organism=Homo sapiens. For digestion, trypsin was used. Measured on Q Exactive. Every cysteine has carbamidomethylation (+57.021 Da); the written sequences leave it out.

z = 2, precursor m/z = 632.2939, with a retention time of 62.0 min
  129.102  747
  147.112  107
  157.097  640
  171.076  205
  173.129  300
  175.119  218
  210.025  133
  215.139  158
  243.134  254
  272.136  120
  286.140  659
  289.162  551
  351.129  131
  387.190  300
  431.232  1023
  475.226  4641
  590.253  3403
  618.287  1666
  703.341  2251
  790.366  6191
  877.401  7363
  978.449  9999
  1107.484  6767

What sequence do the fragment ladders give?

Precursor record: m/z 632.2939 | charge 2+ | neutral mass 1262.573 Da.

y-ion ladder, read starting at the C-terminus, from H2O plus a proton (19.018):
y1 175.119: +156.101 = R
y2 289.162: +114.043 = N
y? 475.226: +186.064 = a gap, perhaps W, or A + D, or E + G
y? 590.253: +115.027 = D
y? 703.341: +113.088 = L/I
y? 790.366: +87.025 = S
y? 877.401: +87.035 = S
y? 978.449: +101.048 = T
y? 1107.484: +129.035 = E
Difference between MH+ and the last y ion: 156.10 = a gap, perhaps R, or G + V

The b series is read from the N-terminus and starts from a proton (1.007):
b? 157.097: +156.090 = a gap, perhaps R, or G + V
b? 286.140: +129.043 = E
b? 387.190: +101.050 = T

That gives [156.090 Da]ETSSLD[186.064 Da]NR; these steps do not settle the rest. Read L as L or I.

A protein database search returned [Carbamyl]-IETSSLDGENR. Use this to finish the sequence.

[Carbamyl]-I weighs 156.090, for the gap of 156.090.
GE weighs 186.064, for the gap of 186.064.
Total: 1262.574 Da calculated, 1262.573 Da from the precursor.

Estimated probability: 0.85
Matched peaks:
m/z 175.119: y1
m/z 289.162: y2
m/z 475.226: y4
m/z 590.253: y5
m/z 703.341: y6
m/z 790.366: y7
m/z 877.401: y8
m/z 978.449: y9
m/z 1107.484: y10
m/z 157.097: b1
m/z 286.140: b2
m/z 387.190: b3
m/z 272.136: y2-17
m/z 129.102: a1